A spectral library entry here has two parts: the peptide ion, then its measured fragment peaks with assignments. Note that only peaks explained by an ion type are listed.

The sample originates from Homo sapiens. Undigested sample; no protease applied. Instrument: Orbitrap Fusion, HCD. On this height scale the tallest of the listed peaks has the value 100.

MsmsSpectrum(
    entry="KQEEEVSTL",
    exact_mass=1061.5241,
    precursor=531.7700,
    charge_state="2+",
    data=[(84.044,25,"E-H2O immonium"),(84.081,54,"K-NH3 immonium"),(86.096,100,"L/I immonium"),(101.071,18,"Q immonium"),(102.055,15,"E immonium"),(132.102,61,"y1+"),(233.150,59,"y2+"),(240.135,11,"b2-NH3+"),(320.182,29,"y3+"),(457.218,46,"b8-H2O++"),(515.248,13,"b4+"),(522.766,25,"prec-H2O++"),(644.290,39,"b5+"),(715.359,8,"a6+"),(743.358,82,"b6+"),(812.378,26,"b7-H2O+"),(830.390,56,"b7+"),(913.426,15,"b8-H2O+"),(931.436,58,"b8+")]
)
Assignment confidence: almost certain, 99%

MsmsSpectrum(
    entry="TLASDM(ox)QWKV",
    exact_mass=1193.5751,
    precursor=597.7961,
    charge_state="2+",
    data=[(86.096,18,"L/I immonium"),(101.071,10,"Q immonium"),(118.086,2,"y1+"),(159.091,3,"W immonium"),(187.144,100,"a2+"),(197.129,4,"b2-H2O+"),(215.139,39,"b2+"),(246.181,14,"y2+"),(256.093,3,"int(ASD-H2O)"),(274.102,3,"int(ASD)"),(286.176,6,"b3+"),(315.181,3,"int(WK)"),(350.101,3,"int(SDM(ox))"),(432.261,5,"y3+"),(455.209,3,"y7++"),(490.729,6,"y8++"),(539.256,11,"b9++"),(542.312,2,"y4-H2O+"),(560.323,3,"y4+"),(588.787,11,"prec-H2O++"),(707.359,5,"y5+"),(745.311,2,"b7-H2O+"),(822.382,7,"y6+"),(845.409,4,"y7-CH4SO+"),(909.412,26,"y7+"),(916.449,13,"y8-CH4SO+"),(931.395,4,"b8-H2O+"),(949.408,12,"b8+"),(980.449,66,"y8+")]
)
Assignment confidence: almost certain, 99%

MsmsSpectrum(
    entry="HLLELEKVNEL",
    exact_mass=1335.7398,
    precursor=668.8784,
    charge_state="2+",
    data=[(102.055,6,"E immonium"),(110.071,98,"H immonium"),(132.102,5,"y1+"),(199.181,8,"int(LL-CO)"),(216.098,9,"int(NE-CO)"),(223.156,92,"a2+"),(226.083,5,"int(NE-H2O)"),(227.176,7,"int(LL)"),(243.134,35,"y2-H2O+"),(244.093,14,"int(NE)"),(251.151,100,"b2+"),(346.224,33,"b3-H2O+"),(356.219,13,"int(LLE)"),(364.235,13,"b3+"),(372.177,5,"int(ELE)"),(472.783,9,"b8-H2O++"),(481.791,7,"b8++"),(485.263,9,"int(LELE)"),(493.278,23,"b4+"),(538.811,6,"b9++"),(578.369,5,"a5+"),(602.353,14,"y5+"),(603.332,15,"b10++"),(606.362,14,"b5+"),(659.873,11,"prec-H2O++"),(731.396,9,"y6+"),(735.405,31,"b6+"),(826.466,5,"y7-H2O+"),(844.481,9,"y7+"),(863.499,12,"b7+"),(944.557,9,"b8-H2O+"),(955.512,14,"y8-H2O+"),(962.567,8,"b8+"),(973.521,14,"y8+"),(1068.601,6,"y9-H2O+"),(1069.584,11,"y9-NH3+"),(1086.606,43,"y9+"),(1199.693,10,"y10+")]
)
Assignment confidence: almost certain, 99%